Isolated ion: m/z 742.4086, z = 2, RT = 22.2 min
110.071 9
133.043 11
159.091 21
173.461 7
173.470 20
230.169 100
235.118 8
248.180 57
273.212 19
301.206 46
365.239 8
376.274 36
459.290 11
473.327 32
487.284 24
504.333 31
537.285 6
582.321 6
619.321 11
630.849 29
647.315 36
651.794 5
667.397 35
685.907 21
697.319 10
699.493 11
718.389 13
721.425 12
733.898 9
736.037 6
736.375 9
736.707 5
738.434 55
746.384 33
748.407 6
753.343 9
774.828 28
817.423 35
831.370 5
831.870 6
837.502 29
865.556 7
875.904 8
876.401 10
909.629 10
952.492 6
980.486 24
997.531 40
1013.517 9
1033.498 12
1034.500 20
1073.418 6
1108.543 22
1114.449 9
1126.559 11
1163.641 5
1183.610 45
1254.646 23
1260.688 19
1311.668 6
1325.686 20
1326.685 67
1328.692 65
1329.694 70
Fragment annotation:
C(cam) immonium: 133.04
W immonium: 159.09
cleaved tag: 230.17
a1: 273.21
b1: 301.21
y1: 376.27
a2: 459.29
b2: 487.28
y2: 504.33
a3: 619.32
b3: 647.32
y3: 667.40
a4: 718.39
p-NH3²⁺: 733.90
y4: 738.43
b4: 746.38
b5: 817.42
y5: 837.50
a6: 952.49
b6: 980.49
y6: 997.53
b7: 1108.54
y7: 1183.61
Putative IDs:
  (tmt)-AWC(cam)VAYQK(tmt): 99%
PTMs: a TMT 6/10/11-plex tag on the N-terminus, carbamidomethylation on C3 and a TMT 6/10/11-plex tag on K8
Monoisotopic mass: 1482.8059 Da
Error: -2.2 ppm
Intensity explained: 50%
Cleavages seen: 7 of 7
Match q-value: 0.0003
Protein: Coatomer subunit beta' (CTHT_0037490, G0S7Y9)
Protein positions: 273-280
Taxon: Chaetomium thermophilum
Neutral mass: 1482.803 Da

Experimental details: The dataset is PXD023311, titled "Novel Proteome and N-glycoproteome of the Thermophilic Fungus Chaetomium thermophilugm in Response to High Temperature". Sample origin: Thermochaetoides thermophila. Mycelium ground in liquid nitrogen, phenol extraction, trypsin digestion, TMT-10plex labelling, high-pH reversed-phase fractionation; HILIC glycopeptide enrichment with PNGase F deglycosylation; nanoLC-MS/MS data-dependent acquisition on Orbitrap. Conditions of this sample: strain: CGMCC 3.17990; material: mycelium; medium: CCM medium; time: 3 days growth; temperature: 30, 50 and 55 °C mixed in one TMT set; fraction: 6. Proteolysis: trypsin. Spectra from Q Exactive Plus, fragmentation method HCD.